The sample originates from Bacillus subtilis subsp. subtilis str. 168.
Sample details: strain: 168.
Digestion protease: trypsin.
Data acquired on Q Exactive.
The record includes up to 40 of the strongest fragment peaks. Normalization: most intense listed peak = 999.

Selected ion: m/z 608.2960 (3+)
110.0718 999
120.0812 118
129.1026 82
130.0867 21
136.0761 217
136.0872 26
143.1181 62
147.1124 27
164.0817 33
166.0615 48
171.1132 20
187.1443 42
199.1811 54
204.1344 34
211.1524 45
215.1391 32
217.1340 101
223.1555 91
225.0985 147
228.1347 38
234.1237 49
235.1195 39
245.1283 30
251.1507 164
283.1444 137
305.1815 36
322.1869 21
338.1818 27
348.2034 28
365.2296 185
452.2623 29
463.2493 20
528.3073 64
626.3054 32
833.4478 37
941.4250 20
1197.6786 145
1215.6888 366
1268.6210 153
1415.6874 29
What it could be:
1) YFPFPGNHEVTASATGK (confidence 90%)
PTMs: none
Chemical formula: C84H119N21O25
Monoisotopic mass: 1821.8686 Da
Order not fixed by the main ion series: Y1-P3, P5-A12, S13-A14
Fragment matches: 110.0718 is imm(H), 136.0761 is imm(Y), 1268.6210 is y13, 283.1444 is a2, 120.0812 is imm(F), 217.1340 is int FP-CO, 129.1026 is y1-H2O, 305.1815 is y3, 204.1344 is y2, 626.3054 is y13-NH3^2+, 245.1283 is int FP, 1415.6874 is y14, 147.1124 is y1, 130.0867 is y1-NH3, 463.2493 is y5